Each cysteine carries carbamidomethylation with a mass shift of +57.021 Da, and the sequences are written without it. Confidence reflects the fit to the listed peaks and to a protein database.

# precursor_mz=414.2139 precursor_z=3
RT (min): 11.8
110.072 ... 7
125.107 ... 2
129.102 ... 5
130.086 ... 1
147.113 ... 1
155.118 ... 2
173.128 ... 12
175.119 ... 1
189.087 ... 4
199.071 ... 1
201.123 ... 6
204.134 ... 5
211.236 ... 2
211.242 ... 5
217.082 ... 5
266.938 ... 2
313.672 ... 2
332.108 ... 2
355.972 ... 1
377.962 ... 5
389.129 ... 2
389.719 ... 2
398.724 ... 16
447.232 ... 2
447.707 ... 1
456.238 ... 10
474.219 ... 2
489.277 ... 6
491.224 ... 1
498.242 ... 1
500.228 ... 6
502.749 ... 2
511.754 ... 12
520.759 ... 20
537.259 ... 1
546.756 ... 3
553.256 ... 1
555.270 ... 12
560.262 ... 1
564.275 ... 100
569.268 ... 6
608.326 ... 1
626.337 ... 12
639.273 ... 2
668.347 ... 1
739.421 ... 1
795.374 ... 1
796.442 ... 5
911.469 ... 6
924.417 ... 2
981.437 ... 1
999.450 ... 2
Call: LSEDGLHREGK
Assignment confidence: 99%
PTMs: none; Molecular formula: C51H85N17O19; Theoretical neutral mass: 1239.6208 Da; Error: -0.7 ppm; Explained intensity: 82%; Cleavages seen: 9 of 10; Protein: Transcription factor ETV6 (ETV6, P41212); Protein positions: 292-302
Assigned peaks: y1 = 147.11, y2 = 204.13, y4 = 489.28, y5 = 626.34, y5++ = 313.67, y6 = 739.42, y7 = 796.44, y7++ = 398.72, y8 = 911.47, y8++ = 456.24, y9++ = 520.76, y10++ = 564.28, b2 = 201.12, y1-H2O = 129.10, y1-NH3 = 130.09, y5-H2O = 608.33, y7-H2O++ = 389.72, y8-H2O++ = 447.23, y9-H2O++ = 511.75, y10-H2O++ = 555.27, a2 = 173.13, internal SE-CO = 189.09, internal SE-H2O = 199.07, internal SE = 217.08, internal SED = 332.11, internal SEDG = 389.13, immonium H = 110.07

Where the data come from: The sample under study is from Homo sapiens. Sample details: strain: U2OS; material: cells; extract: SUMO-modified peptides enriched; method: Q Exactive HF, unfractionated; fraction: unfractionated. Digested with trypsin. These are HCD spectra.